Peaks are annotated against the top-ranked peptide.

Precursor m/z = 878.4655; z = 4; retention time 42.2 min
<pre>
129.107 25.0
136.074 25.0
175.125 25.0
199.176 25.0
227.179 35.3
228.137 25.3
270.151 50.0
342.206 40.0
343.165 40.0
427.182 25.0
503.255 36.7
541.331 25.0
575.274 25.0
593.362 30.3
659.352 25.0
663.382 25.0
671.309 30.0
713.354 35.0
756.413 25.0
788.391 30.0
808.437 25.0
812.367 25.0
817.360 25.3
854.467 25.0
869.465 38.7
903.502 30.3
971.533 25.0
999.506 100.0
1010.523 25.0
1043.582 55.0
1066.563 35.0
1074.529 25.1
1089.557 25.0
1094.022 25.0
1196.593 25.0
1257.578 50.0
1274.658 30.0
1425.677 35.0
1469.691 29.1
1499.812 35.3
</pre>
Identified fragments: y5 = 593.362 | y6 +Y = 756.413 | y8 +NE = 999.506 | y12 = 1425.677 | y12++ = 713.354 | b2 +IL = 227.179 | b3 +D = 342.206 | b13 = 1499.812 | b17++ = 971.533 | b19++ +GS = 1043.582 | y10-NH3 = 1196.593 | a2 = 199.176 | internal PDDV = 427.182 | imm(Y) = 136.074
What it could be: {"ILDVQPEALHQRVPFVVGSPDDVNEYLSFVK": 0.60}

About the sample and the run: The sample analysed here came from Dicentrarchus labrax. Sample details: run type: pooled QC. Digest: trypsin. Instrument of acquisition: TripleTOF 5600.